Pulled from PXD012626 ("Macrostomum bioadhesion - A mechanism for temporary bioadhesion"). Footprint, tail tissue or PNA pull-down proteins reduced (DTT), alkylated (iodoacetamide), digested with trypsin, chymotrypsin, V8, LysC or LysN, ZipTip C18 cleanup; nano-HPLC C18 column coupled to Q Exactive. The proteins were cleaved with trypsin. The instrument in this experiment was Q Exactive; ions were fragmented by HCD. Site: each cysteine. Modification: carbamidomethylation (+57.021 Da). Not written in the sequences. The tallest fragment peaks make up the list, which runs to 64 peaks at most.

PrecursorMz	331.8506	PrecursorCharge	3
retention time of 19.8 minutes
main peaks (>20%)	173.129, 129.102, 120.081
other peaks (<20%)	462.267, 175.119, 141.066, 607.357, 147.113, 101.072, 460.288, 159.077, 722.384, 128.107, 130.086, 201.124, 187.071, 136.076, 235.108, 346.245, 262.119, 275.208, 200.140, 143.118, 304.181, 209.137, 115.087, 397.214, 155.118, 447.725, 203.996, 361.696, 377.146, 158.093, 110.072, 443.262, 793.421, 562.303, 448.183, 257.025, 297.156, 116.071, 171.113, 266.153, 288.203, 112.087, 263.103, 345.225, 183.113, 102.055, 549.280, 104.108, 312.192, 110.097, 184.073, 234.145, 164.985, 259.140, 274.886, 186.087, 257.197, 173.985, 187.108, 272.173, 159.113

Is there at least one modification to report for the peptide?
No, none to report.

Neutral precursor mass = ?
992.530 Da, i.e. (m/z − 1.00728) × 3.

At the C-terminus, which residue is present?
Lysine (K).

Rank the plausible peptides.
TVADFNAKK, probability 0.99

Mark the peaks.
{"120.081": "imm F", "129.102": "y1-H2O+", "130.086": "y1-NH3+", "143.118": "internal-VA-CO", "147.113": "y1+", "158.093": "internal-NA-CO", "159.077": "internal-AD-CO", "171.113": "internal-VA", "173.129": "a2+", "183.113": "b2-H2O+", "186.087": "internal-NA", "187.071": "internal-AD", "200.140": "internal-AK", "201.124": "b2+", "235.108": "internal-DF-CO", "257.197": "y2-H2O+", "262.119": "internal-FN", "263.103": "internal-DF", "275.208": "y2+", "304.181": "y5++", "346.245": "y3+", "361.696": "y6++", "377.146": "internal-DFN", "397.214": "y7++", "443.262": "y4-NH3+", "448.183": "internal-ADFN", "460.288": "y4+", "607.357": "y5+", "722.384": "y6+", "793.421": "y7+"}

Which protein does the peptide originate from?
Protein virilizer (A0A1I8G339), residues 96 to 104; it is shared, with other genes numbering 11.

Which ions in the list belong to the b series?
b2.

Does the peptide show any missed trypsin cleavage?
1, on the C-terminal side of K8.